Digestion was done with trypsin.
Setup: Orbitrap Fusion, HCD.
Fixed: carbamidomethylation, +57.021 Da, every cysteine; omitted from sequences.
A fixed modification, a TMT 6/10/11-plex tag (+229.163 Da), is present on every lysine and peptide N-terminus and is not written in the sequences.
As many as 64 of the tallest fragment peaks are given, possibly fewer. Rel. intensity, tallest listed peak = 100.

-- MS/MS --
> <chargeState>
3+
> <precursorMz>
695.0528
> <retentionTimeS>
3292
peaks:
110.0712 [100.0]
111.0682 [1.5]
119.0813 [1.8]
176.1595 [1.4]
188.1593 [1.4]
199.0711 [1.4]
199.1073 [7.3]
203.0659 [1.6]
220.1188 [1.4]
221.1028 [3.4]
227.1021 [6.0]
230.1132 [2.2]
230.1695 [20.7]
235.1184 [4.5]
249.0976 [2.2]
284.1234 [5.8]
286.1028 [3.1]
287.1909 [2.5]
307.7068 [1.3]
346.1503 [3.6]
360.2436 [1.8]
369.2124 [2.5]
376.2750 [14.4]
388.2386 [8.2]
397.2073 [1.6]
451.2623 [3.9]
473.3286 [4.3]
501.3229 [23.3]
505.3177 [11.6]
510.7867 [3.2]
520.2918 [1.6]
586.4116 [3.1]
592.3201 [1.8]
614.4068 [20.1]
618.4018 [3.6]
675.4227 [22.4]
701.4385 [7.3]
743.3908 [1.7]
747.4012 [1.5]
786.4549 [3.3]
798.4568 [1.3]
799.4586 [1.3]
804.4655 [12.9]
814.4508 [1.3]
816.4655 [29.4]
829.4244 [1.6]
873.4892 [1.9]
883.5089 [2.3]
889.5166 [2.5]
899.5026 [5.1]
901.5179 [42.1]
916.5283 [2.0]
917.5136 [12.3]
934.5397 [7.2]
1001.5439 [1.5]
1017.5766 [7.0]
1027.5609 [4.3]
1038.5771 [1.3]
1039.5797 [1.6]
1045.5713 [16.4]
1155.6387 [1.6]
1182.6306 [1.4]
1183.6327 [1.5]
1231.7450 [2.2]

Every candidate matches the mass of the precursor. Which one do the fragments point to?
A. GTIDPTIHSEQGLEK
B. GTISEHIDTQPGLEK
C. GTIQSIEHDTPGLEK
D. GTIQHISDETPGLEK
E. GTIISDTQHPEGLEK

Candidate E, GTIISDTQHPEGLEK. The b and y ion matches total 8 for A, 9 for B, 7 for C, 7 for D and 17 for E.

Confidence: secure
What each peak is:
imm. H	110.0712
y6	901.5179
b6	816.4655
b3	501.3229
y4	675.4227
tag ion	230.1695
b4	614.4068
b8	1045.5713
y1	376.2750
y5	804.4655
b7	917.5136
y2	505.3177
b2	388.2386
int(PE-CO)	199.1073
b5	701.4385
a8	1017.5766
int(PE)	227.1021
int(PEG)	284.1234
b7-H2O	899.5026
int(HP)	235.1184
a3	473.3286
b8-H2O	1027.5609
y6++	451.2623
y3	618.4018
y5-H2O	786.4549
y7-H2O++	510.7867
a4	586.4116
a7	889.5166
b1	287.1909
y6-H2O	883.5089
int(TQ)	230.1132
a2	360.2436
int(PEGL)	397.2073
int(SD)	203.0659
y7 isotope	1039.5797
b9 isotope	1183.6327
b9	1182.6306
b6-H2O isotope	799.4586
y7	1038.5771
b6-H2O	798.4568